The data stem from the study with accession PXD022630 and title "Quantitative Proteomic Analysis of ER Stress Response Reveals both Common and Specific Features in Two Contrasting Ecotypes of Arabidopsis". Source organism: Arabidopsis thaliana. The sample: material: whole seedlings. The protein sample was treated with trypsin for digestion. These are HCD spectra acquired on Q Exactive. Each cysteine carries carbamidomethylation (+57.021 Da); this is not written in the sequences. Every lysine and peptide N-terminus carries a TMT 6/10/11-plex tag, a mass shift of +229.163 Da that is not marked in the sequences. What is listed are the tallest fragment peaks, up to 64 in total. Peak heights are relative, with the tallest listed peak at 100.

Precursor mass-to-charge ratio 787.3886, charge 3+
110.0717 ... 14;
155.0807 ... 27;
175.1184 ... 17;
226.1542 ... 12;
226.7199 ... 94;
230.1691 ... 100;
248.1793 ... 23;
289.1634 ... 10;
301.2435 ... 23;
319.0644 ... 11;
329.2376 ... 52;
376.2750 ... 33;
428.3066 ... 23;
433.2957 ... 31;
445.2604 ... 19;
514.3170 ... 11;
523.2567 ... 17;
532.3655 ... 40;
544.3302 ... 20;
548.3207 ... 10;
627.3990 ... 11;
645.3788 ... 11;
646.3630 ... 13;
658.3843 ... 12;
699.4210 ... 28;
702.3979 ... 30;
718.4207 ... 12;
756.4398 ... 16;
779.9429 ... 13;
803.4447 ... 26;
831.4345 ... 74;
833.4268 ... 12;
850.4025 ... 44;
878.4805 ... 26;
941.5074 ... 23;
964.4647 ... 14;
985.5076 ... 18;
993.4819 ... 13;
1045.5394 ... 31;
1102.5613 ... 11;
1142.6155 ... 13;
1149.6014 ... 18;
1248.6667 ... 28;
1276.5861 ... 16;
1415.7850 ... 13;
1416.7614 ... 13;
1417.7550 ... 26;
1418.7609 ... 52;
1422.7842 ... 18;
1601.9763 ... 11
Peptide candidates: {"SQVTGEPGVGGPTNPTESFNR": "secure"}
Modified residues: only the fixed ones
Calculated monoisotopic mass: 2359.1607 Da
Precursor error: -7.1 ppm
Explained intensity: 34%
Bond coverage: 12 of 20
Observed mass: 2359.144 Da
Fragment matches: {"y1": 175.12, "tag ion": 230.17, "y2": 289.16, "b2": 445.26, "y4": 523.26, "b3": 544.33, "b4": 645.38, "b5": 702.40, "a6": 803.44, "b6": 831.43, "y7": 850.40, "y8": 964.46, "b8": 985.51, "y12": 1276.59}